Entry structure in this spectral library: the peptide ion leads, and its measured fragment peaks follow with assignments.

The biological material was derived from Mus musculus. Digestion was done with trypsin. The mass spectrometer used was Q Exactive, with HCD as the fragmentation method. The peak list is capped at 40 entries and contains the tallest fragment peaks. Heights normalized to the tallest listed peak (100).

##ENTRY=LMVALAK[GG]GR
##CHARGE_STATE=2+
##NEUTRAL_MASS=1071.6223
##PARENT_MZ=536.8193
# MZ,Int. [%],ion
84.045,19,
84.081,48,
86.097,79,imm. L/I
101.071,18,
102.055,4,
104.053,4,imm. M
110.072,19,
120.081,13,
129.102,14,
132.102,4,
136.076,24,
136.085,4,
143.118,9,int VA-CO
169.133,58,
171.113,15,int VA
175.119,12,y1
203.121,8,int MV-CO
217.137,94,a2
231.116,5,int MV
232.141,15,y2
245.132,94,b2
271.141,5,
284.196,4,int VAL
300.062,8,
302.154,9,int MVA
329.704,15,y5^2
344.200,24,b3
364.705,4,
374.241,4,
415.237,15,b4
474.278,23,y3
528.281,4,
545.316,63,y4
658.399,60,y5
673.399,4,
728.404,4,
729.436,100,y6
770.447,19,
828.506,97,y7
959.541,13,y8
$$$$
Certainty: 0.99

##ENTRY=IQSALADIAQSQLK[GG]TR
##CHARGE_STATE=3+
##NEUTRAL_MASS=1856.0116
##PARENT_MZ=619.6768
# MZ,Int. [%],ion
129.102,13,
131.118,41,
136.075,18,
159.076,18,int SA
175.118,16,y1
185.128,13,int AL
187.071,8,int AD
200.103,15,int AQ
201.124,7,
208.096,7,
216.097,8,int QS
225.124,23,b2-NH3
242.149,47,b2
271.140,18,
272.160,22,int SAL
276.168,24,y2
300.155,31,int LAD
343.197,8,int SALA
371.192,14,int ALAD
385.246,7,
440.214,15,
458.224,29,
470.751,14,
479.263,7,y7-NH3^2
518.306,45,y3
571.311,8,y9-NH3^2
631.387,45,y4
698.354,7,
699.366,33,b7
759.447,35,y5
846.480,100,y6
896.461,16,
957.514,15,y7-NH3
974.538,72,y7
1028.540,13,y8-NH3
1029.572,6,
1045.576,82,y8
1158.656,20,y9
1273.683,21,y10
1344.718,14,y11
$$$$
Certainty: 0.99

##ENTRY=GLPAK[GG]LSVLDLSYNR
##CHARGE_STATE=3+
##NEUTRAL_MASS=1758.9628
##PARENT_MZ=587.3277
# MZ,Int. [%],ion
129.102,12,
136.075,16,imm. Y
141.102,9,
143.118,77,a2
171.113,22,b2
175.119,17,y1
199.180,11,
201.123,59,int LS
229.118,42,int LD
232.140,12,
332.710,8,
340.200,5,
341.715,26,
342.206,14,
345.224,9,
398.256,9,
411.234,22,int PAK[GG]
444.293,11,
452.224,35,y3
469.769,8,
524.318,20,int LPAK[GG]
539.257,100,y4
603.326,74,
607.356,16,
611.350,17,int PAK[GG]LS
652.339,61,y5
653.850,13,
654.349,14,
692.403,8,
706.422,11,
710.417,42,int PAK[GG]LSV
767.368,84,y6
795.429,19,y13^2
823.499,9,
866.458,14,
880.450,38,y7
938.533,20,
1066.545,23,y9
1179.637,21,y10
1205.647,12,
$$$$
Certainty: 0.99